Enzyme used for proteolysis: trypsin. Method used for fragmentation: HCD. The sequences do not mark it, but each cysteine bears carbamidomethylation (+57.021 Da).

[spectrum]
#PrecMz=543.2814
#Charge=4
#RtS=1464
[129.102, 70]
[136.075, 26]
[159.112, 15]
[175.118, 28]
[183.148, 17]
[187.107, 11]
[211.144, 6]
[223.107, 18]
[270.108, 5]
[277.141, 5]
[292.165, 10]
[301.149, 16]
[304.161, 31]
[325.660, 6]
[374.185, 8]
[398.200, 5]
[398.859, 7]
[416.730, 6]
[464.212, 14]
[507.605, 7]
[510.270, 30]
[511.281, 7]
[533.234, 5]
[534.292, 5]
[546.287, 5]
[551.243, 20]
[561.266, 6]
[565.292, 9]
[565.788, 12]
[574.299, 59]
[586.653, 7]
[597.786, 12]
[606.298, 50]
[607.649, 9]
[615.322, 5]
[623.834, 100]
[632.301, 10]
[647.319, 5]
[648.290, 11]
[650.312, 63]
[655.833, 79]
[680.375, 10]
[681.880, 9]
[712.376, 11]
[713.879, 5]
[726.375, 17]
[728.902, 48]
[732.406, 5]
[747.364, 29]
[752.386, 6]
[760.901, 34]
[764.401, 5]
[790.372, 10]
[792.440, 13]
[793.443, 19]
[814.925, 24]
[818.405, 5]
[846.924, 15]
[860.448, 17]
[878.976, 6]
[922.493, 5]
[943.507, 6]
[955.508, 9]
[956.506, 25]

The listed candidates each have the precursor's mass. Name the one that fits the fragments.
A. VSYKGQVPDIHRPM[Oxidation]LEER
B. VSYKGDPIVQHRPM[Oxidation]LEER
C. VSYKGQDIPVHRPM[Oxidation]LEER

Answer: B

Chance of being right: 99%
Fragment annotation: y1 at 175.118, y2 at 304.161, y4 at 546.287, y6 at 790.372, y9²⁺ at 606.298, y10²⁺ at 655.833, y11²⁺ at 712.376, y12²⁺ at 760.901, y12³⁺ at 507.605, y14²⁺ at 846.924, y15³⁺ at 607.649, b2 at 187.107, b6 at 650.312, b6²⁺ at 325.660, b7 at 747.364, b7²⁺ at 374.185, b8 at 860.448, y6-CH4SO at 726.375, y9-CH4SO²⁺ at 574.299, y9-NH3²⁺ at 597.786, y10-CH4SO²⁺ at 623.834, y10-NH3²⁺ at 647.319, y11-CH4SO²⁺ at 680.375, y12-CH4SO²⁺ at 728.902, y12-NH3²⁺ at 752.386, y14-CH4SO²⁺ at 814.925, b6-H2O at 632.301, a2 at 159.112, int. PI-CO at 183.148, int. PI at 211.144, int. GDP at 270.108, int. YK at 292.165, int. KGD at 301.149, int. KGDP at 398.200, int. YKGD at 464.212, imm Y at 136.075